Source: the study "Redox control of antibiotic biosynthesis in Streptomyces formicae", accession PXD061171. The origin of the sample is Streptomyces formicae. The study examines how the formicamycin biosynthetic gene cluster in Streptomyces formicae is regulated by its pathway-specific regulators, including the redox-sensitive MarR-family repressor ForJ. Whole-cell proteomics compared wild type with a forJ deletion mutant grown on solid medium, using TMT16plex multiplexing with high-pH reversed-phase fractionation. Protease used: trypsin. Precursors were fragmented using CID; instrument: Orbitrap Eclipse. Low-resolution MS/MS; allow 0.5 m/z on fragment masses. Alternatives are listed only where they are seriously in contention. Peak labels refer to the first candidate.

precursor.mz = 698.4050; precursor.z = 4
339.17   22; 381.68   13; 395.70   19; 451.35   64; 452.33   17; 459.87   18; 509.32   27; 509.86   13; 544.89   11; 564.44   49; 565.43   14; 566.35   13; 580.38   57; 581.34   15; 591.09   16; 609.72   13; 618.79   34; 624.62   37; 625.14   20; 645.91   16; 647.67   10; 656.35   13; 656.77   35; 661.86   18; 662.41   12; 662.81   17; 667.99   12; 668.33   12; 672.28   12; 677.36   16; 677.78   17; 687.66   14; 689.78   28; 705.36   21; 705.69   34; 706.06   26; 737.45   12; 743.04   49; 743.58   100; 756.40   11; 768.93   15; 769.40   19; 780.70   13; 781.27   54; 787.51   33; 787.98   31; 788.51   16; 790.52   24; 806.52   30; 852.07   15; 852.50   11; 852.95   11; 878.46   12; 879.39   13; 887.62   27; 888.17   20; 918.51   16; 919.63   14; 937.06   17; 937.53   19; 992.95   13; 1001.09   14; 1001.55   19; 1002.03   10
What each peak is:
m/z 451.35: y1
m/z 564.44: y2
m/z 806.52: y4
m/z 919.63: y5
m/z 852.07: y12^2+
m/z 887.62: y13^2+
m/z 937.53: y14^2+
m/z 1001.09: y15^2+
m/z 705.69: y16^3+
m/z 580.38: b2
m/z 677.36: b3
m/z 790.52: b4
m/z 918.51: b5
m/z 768.93: b11^2+
m/z 565.43: y2 iso1
m/z 581.34: b2 iso1
Top candidate: (tmtpro)-FQPIQVAEPSLPHTIEILK(tmtpro) + a sodium ion in place of a proton (+21.982 Da) (site open) 0.90
Observed mass: 2789.591 Da